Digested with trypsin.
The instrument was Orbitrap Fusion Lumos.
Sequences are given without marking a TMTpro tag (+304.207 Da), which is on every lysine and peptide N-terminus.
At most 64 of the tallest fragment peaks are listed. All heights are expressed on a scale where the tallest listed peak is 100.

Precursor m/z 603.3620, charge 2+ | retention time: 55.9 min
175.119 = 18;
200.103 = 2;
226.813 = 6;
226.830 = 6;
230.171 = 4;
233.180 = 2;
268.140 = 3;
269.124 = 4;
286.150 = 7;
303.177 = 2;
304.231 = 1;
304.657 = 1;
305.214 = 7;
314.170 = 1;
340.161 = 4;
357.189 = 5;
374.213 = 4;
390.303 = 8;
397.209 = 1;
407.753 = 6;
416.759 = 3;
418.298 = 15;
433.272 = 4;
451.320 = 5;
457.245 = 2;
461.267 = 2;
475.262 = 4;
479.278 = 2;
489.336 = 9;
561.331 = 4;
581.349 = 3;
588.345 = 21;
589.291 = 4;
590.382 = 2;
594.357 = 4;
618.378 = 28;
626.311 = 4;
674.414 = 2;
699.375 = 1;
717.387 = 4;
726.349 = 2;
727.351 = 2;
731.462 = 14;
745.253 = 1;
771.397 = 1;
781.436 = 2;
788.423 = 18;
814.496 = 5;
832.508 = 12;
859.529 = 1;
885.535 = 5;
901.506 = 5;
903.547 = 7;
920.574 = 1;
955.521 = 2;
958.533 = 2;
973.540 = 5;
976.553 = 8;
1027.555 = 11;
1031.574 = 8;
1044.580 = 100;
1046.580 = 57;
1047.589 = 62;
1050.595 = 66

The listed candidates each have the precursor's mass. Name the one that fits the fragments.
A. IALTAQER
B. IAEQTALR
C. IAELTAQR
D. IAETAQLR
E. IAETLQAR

IAELTAQR, labeled C. Ion types: b and y; matched: 5 for A, 7 for B, 13 for C, 7 for D and 9 for E.

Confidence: near certain, 99%
Matched peaks:
  175.119 y1 +R
  303.177 y2 +Q
  374.213 y3 +A
  475.262 y4 +T
  588.345 y5 +L
  717.387 y6 +E
  788.423 y7 +A
  418.298 b1 +I
  489.336 b2 +A
  618.378 b3 +E
  731.462 b4 +L
  832.508 b5 +T
  903.547 b6 +A
  286.150 y2-NH3
  357.189 y3-NH3
  699.375 y6-H2O
  771.397 y7-NH3
  814.496 b5-H2O
  885.535 b6-H2O
  390.303 a1
  590.382 a3
  594.357 parent-H2O++
  314.170 int AEL
  305.214 cleaved tag